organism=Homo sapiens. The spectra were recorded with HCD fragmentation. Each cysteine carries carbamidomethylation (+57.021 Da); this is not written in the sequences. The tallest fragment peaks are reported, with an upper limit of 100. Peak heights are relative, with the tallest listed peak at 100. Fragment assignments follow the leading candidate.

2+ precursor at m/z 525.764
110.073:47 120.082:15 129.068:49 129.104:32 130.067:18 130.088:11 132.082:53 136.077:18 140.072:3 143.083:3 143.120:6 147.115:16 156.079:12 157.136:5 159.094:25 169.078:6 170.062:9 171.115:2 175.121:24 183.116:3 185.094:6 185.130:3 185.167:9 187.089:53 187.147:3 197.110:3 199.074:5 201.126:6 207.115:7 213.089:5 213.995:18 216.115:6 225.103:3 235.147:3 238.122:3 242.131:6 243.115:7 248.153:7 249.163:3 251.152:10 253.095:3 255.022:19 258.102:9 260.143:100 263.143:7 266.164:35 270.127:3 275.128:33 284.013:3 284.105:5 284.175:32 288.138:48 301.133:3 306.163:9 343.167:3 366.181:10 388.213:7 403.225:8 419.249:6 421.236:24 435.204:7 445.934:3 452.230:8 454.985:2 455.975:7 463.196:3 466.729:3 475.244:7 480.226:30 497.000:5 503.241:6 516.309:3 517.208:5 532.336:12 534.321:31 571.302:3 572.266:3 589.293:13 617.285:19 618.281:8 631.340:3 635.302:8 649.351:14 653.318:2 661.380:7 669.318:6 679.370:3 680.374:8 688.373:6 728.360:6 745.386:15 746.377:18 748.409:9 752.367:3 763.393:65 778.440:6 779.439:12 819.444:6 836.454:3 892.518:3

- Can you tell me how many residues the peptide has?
  Its length is 8 residues.

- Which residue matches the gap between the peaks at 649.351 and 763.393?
  That is a gap of 114.042, so it matches asparagine (N) (residue mass 114.043).

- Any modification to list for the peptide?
  Nope.

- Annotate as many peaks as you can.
  260.143: a2; 763.393: y6; 288.138: b2; 110.073: imm(H); 266.164: y2-H2O; 129.104: y1-H2O; 284.175: y2; 534.321: y4; 480.226: internal-NDIH; 159.094: imm(W); 421.236: y3; 147.115: y1; 745.386: y6-H2O; 649.351: y5; 130.088: y1-NH3; 366.181: internal-DIH; 403.225: y3-H2O; 388.213: internal-IHH; 475.244: y7++; 503.241: internal-DIHH; 517.208: b4; 343.167: internal-NDI; 270.127: b2-H2O; 516.309: y4-H2O; 466.729: y7-NH3++; 631.340: y5-H2O

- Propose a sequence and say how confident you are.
  1. TWNDIHHK	99%

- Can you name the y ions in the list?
  y1, y2, y3, y4, y5, y6 and y7.

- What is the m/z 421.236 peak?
  The peak at m/z 421.236 belongs to y3, i.e. the last 3 residues (HHK), charge 1+.

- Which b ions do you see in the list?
  b2 and b4.